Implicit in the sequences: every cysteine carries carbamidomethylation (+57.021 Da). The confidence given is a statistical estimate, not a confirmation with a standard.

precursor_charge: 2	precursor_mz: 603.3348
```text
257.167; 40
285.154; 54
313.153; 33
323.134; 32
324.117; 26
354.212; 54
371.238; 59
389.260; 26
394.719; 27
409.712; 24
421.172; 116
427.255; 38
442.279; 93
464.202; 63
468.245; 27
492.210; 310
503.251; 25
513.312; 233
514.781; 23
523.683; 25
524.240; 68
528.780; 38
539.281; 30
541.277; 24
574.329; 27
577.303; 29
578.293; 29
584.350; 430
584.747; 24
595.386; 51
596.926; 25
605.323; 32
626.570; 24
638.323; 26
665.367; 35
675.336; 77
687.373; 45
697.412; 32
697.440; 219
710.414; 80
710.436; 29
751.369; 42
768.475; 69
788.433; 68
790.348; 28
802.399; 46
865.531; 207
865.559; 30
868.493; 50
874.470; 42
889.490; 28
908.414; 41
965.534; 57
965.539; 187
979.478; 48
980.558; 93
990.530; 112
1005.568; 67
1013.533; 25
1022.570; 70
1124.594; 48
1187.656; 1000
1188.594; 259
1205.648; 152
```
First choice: QPDPALAAAPVR
Reliability: 99%
Other possibilities: none
Formula: C53H88N16O16; Theoretical neutral mass: 1204.6564 Da; Share of listed intensity explained: 38%; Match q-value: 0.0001; Protein: CpxP-related protein (CCNA_02835, A0A0H3CD80); Position in protein: 61-72; Residues whose order the peaks leave open: Q1-P2, P10-R12
Ions assigned:
313.15  a3
323.13  b3-H2O
324.12  b3-NH3
354.21  y3-NH3
371.24  y3
421.17  b4-NH3
442.28  y4
492.21  b5-NH3
513.31  y5
584.35  y6
675.34  b7-H2O
697.44  y7
768.48  y8
865.53  y9
980.56  y10
1013.53  b11-H2O

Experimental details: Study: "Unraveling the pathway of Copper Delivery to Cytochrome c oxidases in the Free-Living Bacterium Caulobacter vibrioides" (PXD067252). The sample material stems from Caulobacter vibrioides NA1000. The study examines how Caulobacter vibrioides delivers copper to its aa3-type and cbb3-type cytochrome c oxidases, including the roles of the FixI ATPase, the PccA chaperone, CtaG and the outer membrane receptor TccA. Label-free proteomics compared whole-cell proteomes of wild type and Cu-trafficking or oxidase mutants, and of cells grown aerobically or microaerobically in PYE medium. Sample details: strain: NA1000; material: whole cells. Proteins were digested with trypsin. The mass spectrometer used for acquisition was timsTOF Pro.